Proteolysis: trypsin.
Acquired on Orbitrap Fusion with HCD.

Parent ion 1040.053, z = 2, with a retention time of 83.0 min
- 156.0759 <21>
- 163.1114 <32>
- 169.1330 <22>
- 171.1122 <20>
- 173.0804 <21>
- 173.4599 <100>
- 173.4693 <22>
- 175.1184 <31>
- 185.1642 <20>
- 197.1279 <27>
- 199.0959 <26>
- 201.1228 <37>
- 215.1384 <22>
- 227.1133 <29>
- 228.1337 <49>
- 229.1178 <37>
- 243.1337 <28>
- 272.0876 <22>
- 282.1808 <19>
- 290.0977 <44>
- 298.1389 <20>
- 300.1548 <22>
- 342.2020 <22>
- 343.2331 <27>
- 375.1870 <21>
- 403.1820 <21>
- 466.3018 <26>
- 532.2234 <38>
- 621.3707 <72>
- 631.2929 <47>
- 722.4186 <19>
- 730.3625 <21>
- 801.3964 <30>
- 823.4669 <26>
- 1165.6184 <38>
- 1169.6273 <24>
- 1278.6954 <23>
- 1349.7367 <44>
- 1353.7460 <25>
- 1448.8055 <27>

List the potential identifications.
SSDIEVVAINDLTTPALLAH (99%)

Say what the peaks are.
y1: 156.0759
y2: 227.1133
y6: 621.3707
y7: 722.4186
y8: 823.4669
y11: 1165.6184
y12: 1278.6954
y13: 1349.7367
y14: 1448.8055
b3: 290.0977
b4: 403.1820
b5: 532.2234
b6: 631.2929
b7: 730.3625
b8: 801.3964
b3-H2O: 272.0876
a4: 375.1870
internal VA: 171.1122
internal LT-H2O: 197.1279
internal DI-CO: 201.1228
internal LT: 215.1384
internal IN: 228.1337
internal DI: 229.1178
internal IE: 243.1337
internal PAL: 282.1808
internal TTP: 300.1548
internal IEV: 342.2020
internal PALLA: 466.3018